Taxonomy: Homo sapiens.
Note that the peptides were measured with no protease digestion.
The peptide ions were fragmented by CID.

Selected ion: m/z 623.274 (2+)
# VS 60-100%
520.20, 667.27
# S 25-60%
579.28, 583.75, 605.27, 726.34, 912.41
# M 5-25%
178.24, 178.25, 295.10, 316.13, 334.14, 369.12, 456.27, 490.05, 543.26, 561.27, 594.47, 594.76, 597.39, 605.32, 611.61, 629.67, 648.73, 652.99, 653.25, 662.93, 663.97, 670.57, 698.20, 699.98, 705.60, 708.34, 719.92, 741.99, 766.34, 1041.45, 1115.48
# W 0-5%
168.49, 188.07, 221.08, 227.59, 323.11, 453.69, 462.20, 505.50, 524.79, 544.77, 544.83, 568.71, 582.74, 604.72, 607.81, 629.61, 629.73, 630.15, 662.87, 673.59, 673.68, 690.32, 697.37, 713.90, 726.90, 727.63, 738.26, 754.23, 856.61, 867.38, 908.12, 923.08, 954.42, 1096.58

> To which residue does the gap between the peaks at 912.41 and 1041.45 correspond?
A gap of 129.04 fits glutamate (E), residue mass 129.04.

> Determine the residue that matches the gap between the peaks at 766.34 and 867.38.
Spacing 101.04 -> threonine (T), residue mass 101.05.

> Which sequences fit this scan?
1. GSFSTVFGEEW: 99%

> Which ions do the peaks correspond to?
667.27 [y5]; 520.20 [y4]; 579.28 [b6]; 726.34 [b7]; 912.41 [b9]; 766.34 [y6]; 561.27 [b6-H2O]; 708.34 [b7-H2O]; 334.14 [y2]; 316.13 [y2-H2O]; 1041.45 [b10]; 867.38 [y7]; 462.20 [b5-H2O]; 954.42 [y8]